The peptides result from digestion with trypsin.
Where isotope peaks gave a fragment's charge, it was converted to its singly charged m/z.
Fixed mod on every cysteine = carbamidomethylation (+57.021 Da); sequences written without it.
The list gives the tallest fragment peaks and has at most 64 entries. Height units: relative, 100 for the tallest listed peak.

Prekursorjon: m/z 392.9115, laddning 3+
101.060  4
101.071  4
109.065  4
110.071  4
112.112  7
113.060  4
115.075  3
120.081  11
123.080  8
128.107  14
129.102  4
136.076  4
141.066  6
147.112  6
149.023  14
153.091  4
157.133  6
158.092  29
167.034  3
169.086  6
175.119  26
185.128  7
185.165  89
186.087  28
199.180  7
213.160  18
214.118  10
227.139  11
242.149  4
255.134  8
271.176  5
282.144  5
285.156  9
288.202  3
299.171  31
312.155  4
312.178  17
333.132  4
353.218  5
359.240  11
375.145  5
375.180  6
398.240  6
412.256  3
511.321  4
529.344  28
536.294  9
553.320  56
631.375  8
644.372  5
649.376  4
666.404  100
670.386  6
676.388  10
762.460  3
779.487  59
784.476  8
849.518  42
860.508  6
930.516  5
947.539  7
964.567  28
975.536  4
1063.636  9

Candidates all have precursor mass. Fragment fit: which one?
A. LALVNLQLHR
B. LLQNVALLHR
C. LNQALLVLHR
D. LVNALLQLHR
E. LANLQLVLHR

D, that is, LVNALLQLHR. Per candidate, the matched b and y ions number 7 for A, 3 for B, 3 for C, 10 for D and 6 for E.

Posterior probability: 99%
Fragment ions: 101.071 imm. Q, 110.071 imm. H, 157.133 int. AL-CO, 158.092 y1-NH3, 175.119 y1, 185.128 int. AL, 185.165 a2, 186.087 int. NA, 213.160 b2, 214.118 int. VN, 242.149 int. LQ, 285.156 int. VNA, 299.171 int. NAL, 312.178 y2, 398.240 b4, 412.256 int. NALL, 511.321 b5, 536.294 y4-NH3, 553.320 y4, 649.376 y5-NH3, 666.404 y5, 762.460 y6-NH3, 779.487 y6, 947.539 y8-NH3, 964.567 y8, 1063.636 y9